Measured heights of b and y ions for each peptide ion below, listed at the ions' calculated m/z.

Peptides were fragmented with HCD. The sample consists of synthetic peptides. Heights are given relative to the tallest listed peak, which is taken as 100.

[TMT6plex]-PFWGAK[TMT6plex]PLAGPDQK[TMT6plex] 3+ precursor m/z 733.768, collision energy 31
327.223	2	b1+
358.711	3	y4++
376.276	23	y1+
387.221	3	y5++
422.740	2	y6++
474.291	18	b2+
504.334	57	y2+
527.808	9	y8++
573.347	100	b6++
619.361	3	y3+
621.874	5	b7++
660.371	16	b3+
678.416	35	b8++
706.437	15	y9++
713.934	65	b9++
716.414	23	y4+
717.392	11	b4+
741.956	9	y10++
742.445	32	b10++
770.467	31	y11++
773.435	51	y5+
788.429	10	b5+
844.473	27	y6+
848.485	74	b12++
863.506	22	y12++
912.514	11	b13++
937.040	11	y13++
957.557	5	y7+
1054.609	54	y8+
1145.687	13	b6+
1483.883	2	b10+

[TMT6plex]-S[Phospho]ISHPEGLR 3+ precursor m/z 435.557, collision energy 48
175.119	100	y1+
286.164	4	y5++
288.203	7	y2+
345.224	85	y3+
397.169	31	b1+
474.267	72	y4+
571.320	57	y5+
708.379	2	y6+
795.411	2	y7+

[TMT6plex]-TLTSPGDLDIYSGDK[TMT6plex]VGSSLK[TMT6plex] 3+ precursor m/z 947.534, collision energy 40
331.218	100	b1+
332.216	7	y4++
376.276	72	y1+
444.302	65	b2+
489.360	18	y2+
545.350	76	b3+
576.392	18	y3+
588.889	50	y7++
632.382	63	b4+
663.424	13	y4+
674.914	8	y9++
718.430	13	y10++
720.445	53	y5+
729.434	1	b5+
786.456	6	b6+
799.961	12	y11++
819.514	26	y6+
856.503	17	y12++
901.483	45	b7+
914.017	4	y13++
970.559	10	y14++
1011.543	4	b15++
1014.567	5	b8+
1028.072	2	y15++
1056.583	2	y16++
1105.109	11	y17++
1129.594	40	b9+
1148.625	3	y18++
1176.772	10	y7+
1242.678	8	b10+
1291.799	2	y8+
1348.820	7	y9+
1405.741	4	b11+
1435.852	7	y10+
1492.773	2	b12+
1598.915	5	y11+
1664.822	5	b14+
1712.000	1	y12+

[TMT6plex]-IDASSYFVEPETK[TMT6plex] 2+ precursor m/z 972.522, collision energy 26
343.254	19	b1+
376.276	16	y1+
458.281	43	b2+
477.323	25	y2+
529.318	15	b3+
606.366	2	y3+
616.350	14	b4+
703.419	100	y4+
832.461	29	y5+
866.446	19	b6+
931.530	17	y6+
1013.514	19	b7+
1078.598	16	y7+
1112.583	22	b8+
1241.625	47	b9+
1328.694	6	y9+
1415.726	6	y10+
1467.720	5	b11+
1486.763	11	y11+
1568.768	2	b12+
1601.790	7	y12+

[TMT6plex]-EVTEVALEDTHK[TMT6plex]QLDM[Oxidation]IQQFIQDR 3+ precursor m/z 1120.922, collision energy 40
175.119	77	y1+
290.146	9	y2+
359.213	90	b1+
418.204	16	y3+
458.281	48	b2+
531.289	7	y4+
559.329	31	b3+
678.357	11	y5+
688.371	100	b4+
787.440	66	b5+
806.416	13	y6+
858.477	61	b6+
906.001	9	b12++
934.474	14	y7+
970.030	11	b13++
971.561	18	b7+
1026.573	8	b14++
1047.558	17	y8+
1073.568	6	y15++
1084.086	19	b15++
1100.604	30	b8+
1215.631	34	b9+
1316.678	5	b10+
1453.737	6	b11+

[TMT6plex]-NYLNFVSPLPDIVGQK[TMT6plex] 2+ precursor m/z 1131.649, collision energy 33
344.213	37	b1+
376.276	37	y1+
504.334	14	y2+
507.276	50	b2+
561.356	80	y3+
620.361	59	b3+
660.424	29	y4+
734.403	69	b4+
773.508	46	y5+
881.472	88	b5+
980.540	100	b6+
985.588	91	y7+
1067.572	70	b7+
1098.672	7	y8+
1195.725	69	y9+
1277.709	31	b9+
1282.757	88	y10+
1381.825	27	y11+
1489.789	15	b11+
1528.894	11	y12+
1602.873	4	b12+
1642.937	10	y13+